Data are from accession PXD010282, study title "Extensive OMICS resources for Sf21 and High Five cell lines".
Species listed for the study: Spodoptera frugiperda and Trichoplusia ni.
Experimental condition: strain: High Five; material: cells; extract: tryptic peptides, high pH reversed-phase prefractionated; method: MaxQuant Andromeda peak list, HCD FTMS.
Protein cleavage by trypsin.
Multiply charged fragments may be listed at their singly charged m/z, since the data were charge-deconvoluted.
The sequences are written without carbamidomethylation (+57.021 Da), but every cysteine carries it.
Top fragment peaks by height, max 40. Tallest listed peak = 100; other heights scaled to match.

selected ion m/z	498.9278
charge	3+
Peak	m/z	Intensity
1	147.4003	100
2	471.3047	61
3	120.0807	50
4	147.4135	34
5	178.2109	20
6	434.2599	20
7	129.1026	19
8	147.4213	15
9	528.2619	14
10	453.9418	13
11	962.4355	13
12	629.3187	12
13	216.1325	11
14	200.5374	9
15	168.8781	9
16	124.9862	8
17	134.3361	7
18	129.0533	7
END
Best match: IPTSETFADVSSKL
Assignment confidence: 90%
Mods: none
Error: +0.2 ppm
Matched intensity: 26%
Protein's organism: Trichoplusia ni
Order not fixed by the main ion series: I1-E5, F7-D9, S11-L14
Annotated peaks:
m/z 120.0807: imm(F)
m/z 434.2599: y4
m/z 528.2619: b5
m/z 629.3187: b6
m/z 962.4355: b9